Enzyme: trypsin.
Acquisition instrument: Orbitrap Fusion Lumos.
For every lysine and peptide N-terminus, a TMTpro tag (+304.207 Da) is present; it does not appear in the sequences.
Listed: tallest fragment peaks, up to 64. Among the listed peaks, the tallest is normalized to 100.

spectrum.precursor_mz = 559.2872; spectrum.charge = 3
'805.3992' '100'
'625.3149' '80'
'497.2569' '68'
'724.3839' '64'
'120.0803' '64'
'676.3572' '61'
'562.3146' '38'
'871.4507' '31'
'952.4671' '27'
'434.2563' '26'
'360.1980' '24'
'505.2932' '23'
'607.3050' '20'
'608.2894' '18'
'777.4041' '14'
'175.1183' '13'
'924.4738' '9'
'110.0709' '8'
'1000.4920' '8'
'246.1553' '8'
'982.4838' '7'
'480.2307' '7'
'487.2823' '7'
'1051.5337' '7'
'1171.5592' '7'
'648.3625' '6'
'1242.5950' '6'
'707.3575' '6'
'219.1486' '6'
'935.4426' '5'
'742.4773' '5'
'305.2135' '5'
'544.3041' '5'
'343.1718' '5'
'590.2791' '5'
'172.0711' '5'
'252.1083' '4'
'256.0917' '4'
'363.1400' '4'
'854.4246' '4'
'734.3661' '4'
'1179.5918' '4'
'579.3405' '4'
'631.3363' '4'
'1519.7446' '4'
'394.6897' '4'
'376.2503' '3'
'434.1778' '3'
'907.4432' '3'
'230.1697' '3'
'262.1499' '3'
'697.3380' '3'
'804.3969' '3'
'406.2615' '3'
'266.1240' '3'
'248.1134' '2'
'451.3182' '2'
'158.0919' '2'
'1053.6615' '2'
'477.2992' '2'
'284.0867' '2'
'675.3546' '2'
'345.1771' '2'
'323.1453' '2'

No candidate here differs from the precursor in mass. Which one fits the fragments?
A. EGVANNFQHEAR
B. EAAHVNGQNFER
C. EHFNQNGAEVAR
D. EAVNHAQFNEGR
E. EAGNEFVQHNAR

Answer: E
b and y ions matched: 4 for A, 5 for B, 4 for C, 5 for D and 18 for E.

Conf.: 99%
Interpreted peaks:
Imm-H 110.0709
Imm-F 120.0803
y1-17 158.0919
internal GN 172.0711
y1 175.1183
y2 246.1553
internal HN 252.1083
internal QH 266.1240
intact tag 305.2135
internal HNA 323.1453
y3-17 343.1718
y3 360.1980
a1 406.2615
b1 434.2563
a2 477.2992
y4-17 480.2307
b2-18 487.2823
y4 497.2569
b2 505.2932
b3-18 544.3041
b3 562.3146
y5-17 608.2894
y5 625.3149
a4 648.3625
b4 676.3572
y6-17 707.3575
y6 724.3839
a5 777.4041
b5 805.3992
y7-17 854.4246
y7 871.4507
a6 924.4738
b6-17 935.4426
b6 952.4671
y8-18 982.4838
y8 1000.4920
b7 1051.5337
y10 1171.5592
b8 1179.5918
y11 1242.5950